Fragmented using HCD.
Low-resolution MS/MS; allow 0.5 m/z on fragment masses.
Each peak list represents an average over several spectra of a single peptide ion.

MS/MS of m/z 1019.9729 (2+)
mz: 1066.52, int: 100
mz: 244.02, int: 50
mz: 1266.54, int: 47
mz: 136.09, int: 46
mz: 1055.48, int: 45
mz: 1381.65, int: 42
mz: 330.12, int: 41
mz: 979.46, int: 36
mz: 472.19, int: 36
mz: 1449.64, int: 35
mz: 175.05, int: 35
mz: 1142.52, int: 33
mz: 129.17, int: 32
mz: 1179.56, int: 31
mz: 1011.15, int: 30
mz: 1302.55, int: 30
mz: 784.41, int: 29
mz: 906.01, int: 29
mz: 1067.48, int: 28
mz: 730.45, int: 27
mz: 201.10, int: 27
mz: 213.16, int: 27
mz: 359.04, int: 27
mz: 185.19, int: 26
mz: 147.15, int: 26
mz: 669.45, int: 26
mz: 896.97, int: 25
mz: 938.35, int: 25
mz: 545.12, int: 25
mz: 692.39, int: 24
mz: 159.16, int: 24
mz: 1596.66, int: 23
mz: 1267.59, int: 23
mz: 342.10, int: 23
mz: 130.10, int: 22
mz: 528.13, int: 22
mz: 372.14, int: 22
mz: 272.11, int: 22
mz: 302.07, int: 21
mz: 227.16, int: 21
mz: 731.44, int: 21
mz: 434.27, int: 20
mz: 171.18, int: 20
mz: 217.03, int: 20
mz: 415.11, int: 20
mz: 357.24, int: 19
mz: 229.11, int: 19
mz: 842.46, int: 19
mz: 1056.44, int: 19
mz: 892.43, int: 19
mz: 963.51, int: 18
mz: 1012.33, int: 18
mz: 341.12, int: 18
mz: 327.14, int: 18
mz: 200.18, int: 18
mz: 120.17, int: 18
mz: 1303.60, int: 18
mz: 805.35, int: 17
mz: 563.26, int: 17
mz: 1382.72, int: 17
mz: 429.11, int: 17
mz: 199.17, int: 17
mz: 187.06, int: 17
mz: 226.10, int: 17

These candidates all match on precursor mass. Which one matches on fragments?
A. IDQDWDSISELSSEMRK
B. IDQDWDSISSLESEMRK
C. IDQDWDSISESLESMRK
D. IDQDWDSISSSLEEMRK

Candidate D: IDQDWDSISSSLEEMRK. Matched b and y ions by option: 15 for A, 15 for B, 13 for C and 17 for D.

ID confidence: 99%
Peak annotations: {"y1": 147.15, "y3": 434.27, "y4": 563.26, "y5": 692.39, "y6": 805.35, "y7": 892.43, "y8": 979.46, "y9": 1066.52, "y10": 1179.56, "y11": 1266.54, "y12": 1381.65, "y13++": 784.41, "y15++": 906.01, "y16++": 963.51, "b2": 229.11, "b3": 357.24, "b4": 472.19, "y1-H2O": 129.17, "a2": 201.10, "precursor-H2O++": 1011.15, "Imm-W": 159.16, "y9 isotope": 1067.48, "y11 isotope": 1267.59, "y12 isotope": 1382.72}